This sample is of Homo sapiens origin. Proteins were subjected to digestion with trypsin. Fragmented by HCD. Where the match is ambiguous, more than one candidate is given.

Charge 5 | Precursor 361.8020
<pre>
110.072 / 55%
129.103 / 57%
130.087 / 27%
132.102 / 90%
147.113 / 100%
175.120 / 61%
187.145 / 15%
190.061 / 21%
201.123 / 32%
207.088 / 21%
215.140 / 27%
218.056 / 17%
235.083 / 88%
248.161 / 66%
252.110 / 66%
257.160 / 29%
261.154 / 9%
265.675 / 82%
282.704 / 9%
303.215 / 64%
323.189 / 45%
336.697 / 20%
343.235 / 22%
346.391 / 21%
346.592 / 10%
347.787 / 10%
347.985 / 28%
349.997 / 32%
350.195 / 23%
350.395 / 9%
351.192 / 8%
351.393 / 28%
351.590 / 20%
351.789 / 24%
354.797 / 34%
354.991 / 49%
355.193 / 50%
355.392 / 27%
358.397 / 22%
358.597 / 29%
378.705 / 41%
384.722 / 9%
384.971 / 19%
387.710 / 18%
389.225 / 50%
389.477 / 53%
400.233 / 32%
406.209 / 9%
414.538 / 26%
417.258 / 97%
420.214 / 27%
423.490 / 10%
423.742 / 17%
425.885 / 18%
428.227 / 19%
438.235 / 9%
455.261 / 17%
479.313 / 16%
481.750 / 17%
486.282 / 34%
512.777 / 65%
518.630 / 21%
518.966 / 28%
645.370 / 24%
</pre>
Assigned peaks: 175.120 -> y1 +R, 303.215 -> y2 +K, 417.258 -> y3 +N, 265.675 -> y4^2 +I, 645.370 -> y5 +D, 323.189 -> y5^2, 387.710 -> y6^2 +E, 438.235 -> y7^2 +T, 481.750 -> y8^2 +S, 486.282 -> y12^3, 518.630 -> y13^3 +P, 252.110 -> b2 +NH, 425.885 -> b11^3, 400.233 -> y3-NH3, 257.160 -> y4-NH3^2, 378.705 -> y6-H2O^2, 235.083 -> b2-NH3, 358.397 -> precursor-NH3^5, 479.313 -> int. PPRK, 110.072 -> Imm-H, 358.597 -> precursor-NH3^5 isotope, 518.966 -> y13^3 isotope
Sequence: NHPPRKISTEDINKR (0.99)
Elemental formula: C76H129N27O24 | Calculated mass: 1803.9704 Da | Backbone bonds with an ion: 10 of 14 | Measured neutral mass: 1803.974 Da | Residues whose order the peaks leave open: N1-H2, P4-I7